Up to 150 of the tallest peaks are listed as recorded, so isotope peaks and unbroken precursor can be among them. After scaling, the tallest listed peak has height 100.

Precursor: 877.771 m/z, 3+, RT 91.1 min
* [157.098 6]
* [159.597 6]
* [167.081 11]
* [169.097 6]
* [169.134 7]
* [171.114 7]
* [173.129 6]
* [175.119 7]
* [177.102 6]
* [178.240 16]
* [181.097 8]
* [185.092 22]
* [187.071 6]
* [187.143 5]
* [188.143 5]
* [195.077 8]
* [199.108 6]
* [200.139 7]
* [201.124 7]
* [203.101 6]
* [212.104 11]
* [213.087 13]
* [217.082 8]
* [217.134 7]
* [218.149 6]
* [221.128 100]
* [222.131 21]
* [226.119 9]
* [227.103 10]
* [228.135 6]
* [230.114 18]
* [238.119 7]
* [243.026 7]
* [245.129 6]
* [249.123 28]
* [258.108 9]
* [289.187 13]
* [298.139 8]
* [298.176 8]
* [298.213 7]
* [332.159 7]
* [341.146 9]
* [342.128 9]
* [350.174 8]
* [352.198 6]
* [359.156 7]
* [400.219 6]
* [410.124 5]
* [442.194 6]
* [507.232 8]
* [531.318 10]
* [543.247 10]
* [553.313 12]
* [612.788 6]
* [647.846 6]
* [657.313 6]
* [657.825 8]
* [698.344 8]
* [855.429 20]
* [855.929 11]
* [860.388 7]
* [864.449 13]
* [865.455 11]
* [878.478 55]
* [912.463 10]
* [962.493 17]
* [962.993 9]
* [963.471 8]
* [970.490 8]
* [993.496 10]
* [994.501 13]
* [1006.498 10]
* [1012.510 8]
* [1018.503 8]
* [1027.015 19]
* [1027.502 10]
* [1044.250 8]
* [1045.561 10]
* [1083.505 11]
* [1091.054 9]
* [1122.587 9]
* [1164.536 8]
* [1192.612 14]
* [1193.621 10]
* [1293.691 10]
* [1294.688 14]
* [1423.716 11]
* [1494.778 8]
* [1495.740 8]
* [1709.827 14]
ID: none found
Observed mass: 2630.291 Da

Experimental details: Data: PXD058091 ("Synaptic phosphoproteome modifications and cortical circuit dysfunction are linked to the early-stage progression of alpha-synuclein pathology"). The analysed material came from Mus musculus. Recorded for this sample: strain: C57; material: sensorimotor cortex homogenate; treatment: monomeric alpha-synuclein (control); time: 3 months post-injection; extract: phosphopeptide enrichment (PolyMAC). Proteins were proteolysed with trypsin. The fragmentation method was HCD, and the measurements were made on Orbitrap Fusion Lumos.